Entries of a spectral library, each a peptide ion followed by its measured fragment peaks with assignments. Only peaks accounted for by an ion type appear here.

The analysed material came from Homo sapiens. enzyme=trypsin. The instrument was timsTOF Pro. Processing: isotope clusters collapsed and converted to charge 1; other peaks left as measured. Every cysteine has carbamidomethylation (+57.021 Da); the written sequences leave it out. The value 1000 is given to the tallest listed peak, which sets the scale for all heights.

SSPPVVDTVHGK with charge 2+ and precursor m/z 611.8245
-----
1) (204.131 13) <y2>
2) (341.194 45) <y3>
3) (440.259 12) <y4>
4) (508.278 16) <PPVVD internal>
5) (541.301 20) <y5>
6) (602.824 22) <precursor-H2O++>
7) (656.332 32) <y6>
8) (755.408 60) <y7>
9) (836.472 14) <y8-H2O>
10) (854.465 26) <y8>
11) (951.527 392) <y9>
12) (1030.564 22) <y10-H2O>
13) (1048.582 1000) <y10>
-----
Confidence in the match: confident

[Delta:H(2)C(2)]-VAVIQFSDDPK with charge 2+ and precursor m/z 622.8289
-----
1) (244.166 100) <y2>
2) (268.200 61) <a3>
3) (276.133 67) <QF internal>
4) (296.196 438) <b3>
5) (341.177 64) <y3-H2O>
6) (359.191 103) <y3>
7) (409.279 219) <b4>
8) (418.694 77) <y7++>
9) (475.242 113) <y8++>
10) (488.291 123) <VIQF internal>
11) (537.345 215) <b5>
12) (561.253 430) <y5>
13) (684.397 66) <b6>
14) (708.324 701) <y6>
15) (818.375 101) <y7-H2O>
16) (819.352 272) <y7-NH3>
17) (949.465 1000) <y8>
18) (1031.521 87) <y9-NH3>
19) (1048.535 821) <y9>
20) (1119.581 84) <y10>
-----
Confidence in the match: probable